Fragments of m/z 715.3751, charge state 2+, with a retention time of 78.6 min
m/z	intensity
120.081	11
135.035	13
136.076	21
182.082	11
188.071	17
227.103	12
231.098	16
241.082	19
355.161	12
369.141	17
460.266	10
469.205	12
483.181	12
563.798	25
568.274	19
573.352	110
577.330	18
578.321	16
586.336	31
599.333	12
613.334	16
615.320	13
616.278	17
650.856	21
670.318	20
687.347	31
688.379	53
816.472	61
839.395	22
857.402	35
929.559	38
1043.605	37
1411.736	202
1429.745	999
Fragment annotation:
231.098	a2
241.082	b2-H2O
369.141	b3-H2O
460.266	y3
483.181	b4-H2O
563.798	b9++
573.352	y4
577.330	y9-H2O++
586.336	y9++
613.334	b10++
650.856	y10++
688.379	y5
816.472	y6
839.395	b7-H2O
857.402	b7
929.559	y7
1043.605	y8
1429.745	prec
Call: EEQNLKDLRVW
Certainty: high, 99%
Chemical formula: C63H100N18O20 | Calculated mass: 1428.7361 Da | Precursor error: -0.3 ppm | Explained intensity: 78% | Bond coverage: 10 of 10 | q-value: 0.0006 | Protein: 6-phosphofructo-2-kinase/fructose-2,6-bisphosphatase 3 (PFKFB3, Q16875) | Protein positions: 287-297 | Organism: Homo sapiens | Precursor neutral mass: 1428.736 Da

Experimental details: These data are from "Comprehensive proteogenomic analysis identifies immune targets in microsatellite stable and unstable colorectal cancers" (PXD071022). Taxon: Homo sapiens. Sample conditions: material: primary tumor tissue (rectum); clinical group: rectum adenocarcinoma; extract: HLA class I peptides (W6/32 immunoprecipitation). Sample preparation did not include digestion with a protease. Instrument | Orbitrap Ascend.